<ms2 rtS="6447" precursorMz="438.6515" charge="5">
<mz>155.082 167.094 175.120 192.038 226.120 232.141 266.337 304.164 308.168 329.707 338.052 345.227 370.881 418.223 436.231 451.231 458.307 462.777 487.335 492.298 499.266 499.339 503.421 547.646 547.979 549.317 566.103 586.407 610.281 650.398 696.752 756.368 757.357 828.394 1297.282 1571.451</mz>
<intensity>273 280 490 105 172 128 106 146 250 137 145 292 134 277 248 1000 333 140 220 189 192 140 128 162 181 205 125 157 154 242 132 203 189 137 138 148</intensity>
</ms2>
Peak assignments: y1 at 175.120 | y4 at 458.307 | y3 at 345.227 | a1 at 167.094 | b3-H2O at 418.223 | b2 at 308.168 | b3 at 436.231 | b4 at 549.317 | int. IRND at 499.266 | y14+++ isotope at 547.979 | y14+++ at 547.646 | y5 at 586.407 | y2 at 232.141
Proposed sequence: [+57.0215]-HLQLAIRNDEELNKLLGR 30%; else H[+57.0215]LQLAIRNDEELNKLLGR 10%
The fragments leave the site open.
Measured neutral mass: 2188.221 Da

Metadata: The specimen is from Mus musculus. Cleavage enzyme: trypsin. The measurements were made on Q Exactive.